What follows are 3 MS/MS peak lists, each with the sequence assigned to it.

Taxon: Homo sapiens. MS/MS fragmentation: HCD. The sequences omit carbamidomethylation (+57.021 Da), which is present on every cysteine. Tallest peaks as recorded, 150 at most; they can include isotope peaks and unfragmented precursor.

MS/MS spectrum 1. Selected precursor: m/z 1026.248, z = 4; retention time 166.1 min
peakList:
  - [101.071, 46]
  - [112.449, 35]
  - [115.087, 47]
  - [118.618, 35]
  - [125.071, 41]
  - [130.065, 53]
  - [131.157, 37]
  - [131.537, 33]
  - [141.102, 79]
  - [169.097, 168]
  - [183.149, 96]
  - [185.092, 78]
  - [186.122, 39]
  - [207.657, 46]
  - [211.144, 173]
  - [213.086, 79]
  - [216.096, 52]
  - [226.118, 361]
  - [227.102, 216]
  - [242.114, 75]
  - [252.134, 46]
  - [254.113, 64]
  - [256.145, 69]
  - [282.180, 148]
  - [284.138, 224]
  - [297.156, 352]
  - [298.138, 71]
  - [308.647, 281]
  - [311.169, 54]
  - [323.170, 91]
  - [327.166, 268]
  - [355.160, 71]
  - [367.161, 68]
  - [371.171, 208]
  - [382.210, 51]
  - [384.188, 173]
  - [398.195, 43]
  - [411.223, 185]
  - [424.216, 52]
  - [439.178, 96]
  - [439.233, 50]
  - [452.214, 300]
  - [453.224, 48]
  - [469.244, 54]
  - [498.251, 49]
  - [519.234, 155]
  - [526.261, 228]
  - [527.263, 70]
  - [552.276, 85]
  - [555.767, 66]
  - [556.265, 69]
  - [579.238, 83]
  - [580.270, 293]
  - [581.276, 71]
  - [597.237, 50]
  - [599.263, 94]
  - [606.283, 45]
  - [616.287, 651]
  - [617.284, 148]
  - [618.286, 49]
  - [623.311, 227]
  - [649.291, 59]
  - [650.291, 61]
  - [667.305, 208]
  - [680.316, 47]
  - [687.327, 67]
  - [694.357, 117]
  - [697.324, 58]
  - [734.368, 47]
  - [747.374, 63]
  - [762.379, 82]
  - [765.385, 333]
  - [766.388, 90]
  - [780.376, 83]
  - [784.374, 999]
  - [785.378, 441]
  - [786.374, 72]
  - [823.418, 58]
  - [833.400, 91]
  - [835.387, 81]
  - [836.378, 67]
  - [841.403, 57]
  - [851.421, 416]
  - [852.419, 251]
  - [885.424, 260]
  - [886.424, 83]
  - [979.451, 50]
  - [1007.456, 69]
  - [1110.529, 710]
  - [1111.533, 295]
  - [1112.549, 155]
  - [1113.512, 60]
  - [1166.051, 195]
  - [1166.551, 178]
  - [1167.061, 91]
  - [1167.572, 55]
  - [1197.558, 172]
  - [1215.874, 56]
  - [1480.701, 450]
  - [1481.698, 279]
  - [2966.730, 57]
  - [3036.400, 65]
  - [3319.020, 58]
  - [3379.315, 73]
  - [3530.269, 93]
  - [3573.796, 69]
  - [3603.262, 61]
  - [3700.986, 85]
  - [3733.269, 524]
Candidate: AAPAQSPAAPDPEASPLAEPPQEQSLAPWSPQTPAPPCSR (confidence 90%)
Fragment annotation: 519.23 -> y4, 616.29 -> y5, 308.65 -> y5^2+, 687.33 -> y6, 784.37 -> y7, 885.42 -> y8, 1110.53 -> y10, 555.77 -> y10^2+, 1197.56 -> y11, 1480.70 -> y13, 1166.05 -> y21^2+, 311.17 -> b4, 439.23 -> b5, 526.26 -> b6, 623.31 -> b7, 694.36 -> b8, 765.39 -> b9, 599.26 -> y5-17, 125.07 -> b2-18, 606.28 -> b7-17, 747.37 -> b9-18, 115.09 -> a2, 141.10 -> int(AP-28), 169.10 -> int(AP), 183.15 -> int(PL-28), 185.09 -> int(SP), 211.14 -> int(PL), 213.09 -> int(PD), 216.10 -> int(QS), 226.12 -> int(PQ), 227.10 -> int(PE), 256.15 -> int(PW-28), 282.18 -> int(PLA), 284.14 -> int(PW), 297.16 -> int(PAQ), 298.14 -> int(PEA), 323.17 -> int(PPQ), 327.17 -> int(PQT), 355.16 -> int(PQE), 371.17 -> int(PWS), 384.19 -> int(PAQS), 411.22 -> int(PLAE), 424.22 -> int(PQTP), 439.18 -> int(PDPE), 452.21 -> int(EPPQ), 552.28 -> int(PAQSPA), 580.27 -> int(PPQEQ), 667.31 -> int(PPQEQS), 101.07 -> imm Q, 527.26 -> b6 13C, 556.27 -> y10^2+ 13C, 581.28 -> int(PPQEQ) 13C, 617.28 -> y5 13C, 618.29 -> y5 13C2, 766.39 -> b9 13C, 785.38 -> y7 13C, 886.42 -> y8 13C, 1111.53 -> y10 13C, 1166.55 -> y21^2+ 13C, 1167.06 -> y21^2+ 13C2, 1167.57 -> y21^2+ 13C3, 1481.70 -> y13 13C

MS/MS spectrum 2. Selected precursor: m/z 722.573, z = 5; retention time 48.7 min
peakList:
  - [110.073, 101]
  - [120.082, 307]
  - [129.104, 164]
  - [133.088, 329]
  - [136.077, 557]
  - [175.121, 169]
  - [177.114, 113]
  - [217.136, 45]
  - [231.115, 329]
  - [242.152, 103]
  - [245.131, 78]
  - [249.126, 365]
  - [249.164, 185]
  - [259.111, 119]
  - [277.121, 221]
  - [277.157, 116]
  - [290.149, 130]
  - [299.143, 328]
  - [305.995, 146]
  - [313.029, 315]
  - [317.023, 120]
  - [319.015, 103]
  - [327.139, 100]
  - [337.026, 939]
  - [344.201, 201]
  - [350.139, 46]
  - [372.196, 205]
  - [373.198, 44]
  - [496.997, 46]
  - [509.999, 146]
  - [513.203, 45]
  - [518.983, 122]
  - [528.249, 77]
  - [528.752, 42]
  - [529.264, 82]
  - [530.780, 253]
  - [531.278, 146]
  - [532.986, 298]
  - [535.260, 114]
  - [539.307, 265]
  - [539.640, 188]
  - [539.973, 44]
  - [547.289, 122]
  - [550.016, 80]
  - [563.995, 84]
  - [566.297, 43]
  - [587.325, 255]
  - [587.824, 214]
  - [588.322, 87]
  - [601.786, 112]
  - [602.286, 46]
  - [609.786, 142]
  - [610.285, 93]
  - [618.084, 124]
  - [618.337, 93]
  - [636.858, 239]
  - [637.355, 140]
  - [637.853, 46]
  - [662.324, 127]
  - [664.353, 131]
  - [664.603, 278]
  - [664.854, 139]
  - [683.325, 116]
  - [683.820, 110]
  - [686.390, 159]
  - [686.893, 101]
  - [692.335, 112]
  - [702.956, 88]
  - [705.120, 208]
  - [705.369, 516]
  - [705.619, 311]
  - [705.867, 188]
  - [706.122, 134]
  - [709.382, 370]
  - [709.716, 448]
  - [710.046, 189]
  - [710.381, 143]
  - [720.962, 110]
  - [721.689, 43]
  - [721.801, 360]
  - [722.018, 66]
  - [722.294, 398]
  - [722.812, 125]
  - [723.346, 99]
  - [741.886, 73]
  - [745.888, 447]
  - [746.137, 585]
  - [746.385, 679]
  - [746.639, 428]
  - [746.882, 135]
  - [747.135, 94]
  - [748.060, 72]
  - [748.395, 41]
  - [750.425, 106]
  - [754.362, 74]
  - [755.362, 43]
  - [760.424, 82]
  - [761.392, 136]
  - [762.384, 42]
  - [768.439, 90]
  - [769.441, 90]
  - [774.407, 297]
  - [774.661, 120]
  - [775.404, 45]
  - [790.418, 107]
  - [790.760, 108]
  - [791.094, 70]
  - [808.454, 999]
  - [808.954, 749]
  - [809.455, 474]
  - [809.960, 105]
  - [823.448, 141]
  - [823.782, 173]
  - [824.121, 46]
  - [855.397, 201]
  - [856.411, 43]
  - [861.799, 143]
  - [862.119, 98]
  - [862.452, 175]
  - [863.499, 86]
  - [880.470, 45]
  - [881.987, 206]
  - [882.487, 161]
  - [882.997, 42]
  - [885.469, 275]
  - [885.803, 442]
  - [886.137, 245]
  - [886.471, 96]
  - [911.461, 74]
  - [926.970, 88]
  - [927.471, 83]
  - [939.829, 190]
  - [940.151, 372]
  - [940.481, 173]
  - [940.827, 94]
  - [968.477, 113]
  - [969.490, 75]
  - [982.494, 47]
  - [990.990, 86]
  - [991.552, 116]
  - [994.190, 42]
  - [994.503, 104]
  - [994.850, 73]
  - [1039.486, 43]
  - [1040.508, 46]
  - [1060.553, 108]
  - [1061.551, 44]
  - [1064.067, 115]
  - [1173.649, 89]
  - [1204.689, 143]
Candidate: (-17.03)-QKEFIYYADVKDPEHFPFVVLGNKVDKEDR (confidence 99%)
Fragment annotation: 175.12 -> y1, 290.15 -> y2, 547.29 -> y4, 662.32 -> y5, 761.39 -> y6, 1060.55 -> y9, 530.78 -> y9^2+, 1173.65 -> y10, 587.33 -> y10^2+, 636.86 -> y11^2+, 686.39 -> y12^2+, 808.45 -> y14^2+, 539.31 -> y14^3+, 881.99 -> y15^2+, 709.38 -> y18^3+, 790.42 -> y20^3+, 823.45 -> y21^3+, 861.80 -> y22^3+, 885.47 -> y23^3+, 939.83 -> y24^3+, 994.19 -> y25^3+, 372.20 -> y6-18^2+, 344.20 -> int(PFV), 350.14 -> int(YAD), 513.20 -> int(YYAD), 529.26 -> int(HFPF), 755.36 -> int(PEHFPF), 110.07 -> imm H, 120.08 -> imm F, 136.08 -> imm Y, 531.28 -> y9^2+ 13C, 539.64 -> y14^3+ 13C, 539.97 -> y14^3+ 13C2, 587.82 -> y10^2+ 13C, 588.32 -> y10^2+ 13C2, 637.36 -> y11^2+ 13C, 637.85 -> y11^2+ 13C2, 686.89 -> y12^2+ 13C, 709.72 -> y18^3+ 13C, 710.05 -> y18^3+ 13C2, 710.38 -> y18^3+ 13C3, 808.95 -> y14^2+ 13C, 809.46 -> y14^2+ 13C2, 809.96 -> y14^2+ 13C3, 823.78 -> y21^3+ 13C, 824.12 -> y21^3+ 13C2, 882.49 -> y15^2+ 13C, 885.80 -> y23^3+ 13C, 886.14 -> y23^3+ 13C2, 886.47 -> y23^3+ 13C3, 1061.55 -> y9 13C

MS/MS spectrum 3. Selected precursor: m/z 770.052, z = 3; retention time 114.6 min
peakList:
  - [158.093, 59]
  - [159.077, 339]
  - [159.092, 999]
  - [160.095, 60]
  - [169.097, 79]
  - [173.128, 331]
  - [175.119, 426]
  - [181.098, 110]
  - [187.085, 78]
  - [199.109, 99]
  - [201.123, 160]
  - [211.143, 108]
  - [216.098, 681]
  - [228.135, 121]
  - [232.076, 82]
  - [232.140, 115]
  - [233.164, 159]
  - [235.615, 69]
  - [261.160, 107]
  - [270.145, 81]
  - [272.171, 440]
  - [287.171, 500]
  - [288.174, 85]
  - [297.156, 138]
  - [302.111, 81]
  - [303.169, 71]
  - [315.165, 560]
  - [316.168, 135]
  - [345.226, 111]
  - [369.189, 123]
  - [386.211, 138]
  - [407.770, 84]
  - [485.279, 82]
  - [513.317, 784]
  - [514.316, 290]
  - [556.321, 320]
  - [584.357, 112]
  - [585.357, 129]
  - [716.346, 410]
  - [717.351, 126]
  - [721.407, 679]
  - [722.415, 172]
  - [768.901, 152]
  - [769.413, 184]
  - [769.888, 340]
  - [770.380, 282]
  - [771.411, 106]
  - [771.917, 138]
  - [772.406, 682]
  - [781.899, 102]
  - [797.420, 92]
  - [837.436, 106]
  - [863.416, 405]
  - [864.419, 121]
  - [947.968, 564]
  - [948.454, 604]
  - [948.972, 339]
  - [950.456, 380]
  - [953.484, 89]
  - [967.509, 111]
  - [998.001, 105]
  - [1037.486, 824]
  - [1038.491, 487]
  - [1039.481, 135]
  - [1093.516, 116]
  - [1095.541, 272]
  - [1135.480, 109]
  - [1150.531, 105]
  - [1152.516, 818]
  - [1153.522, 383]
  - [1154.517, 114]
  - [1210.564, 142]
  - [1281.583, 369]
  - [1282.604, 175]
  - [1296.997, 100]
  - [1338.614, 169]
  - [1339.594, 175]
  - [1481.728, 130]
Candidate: (+43.01)-DIRVSRVTWDSSFCAVNPR (confidence 90%)
Fragment annotation: 175.12 -> y1, 272.17 -> y2, 386.21 -> y3, 485.28 -> y4, 556.32 -> y5, 716.35 -> y6, 863.42 -> y7, 950.46 -> y8, 1037.49 -> y9, 1152.52 -> y10, 1338.61 -> y11, 158.09 -> y1-17, 369.19 -> y3-17, 270.15 -> y5-17^2+, 1135.48 -> y10-17, 159.09 -> imm W, 160.10 -> imm W 13C, 717.35 -> y6 13C, 864.42 -> y7 13C, 1038.49 -> y9 13C, 1153.52 -> y10 13C, 1154.52 -> y10 13C2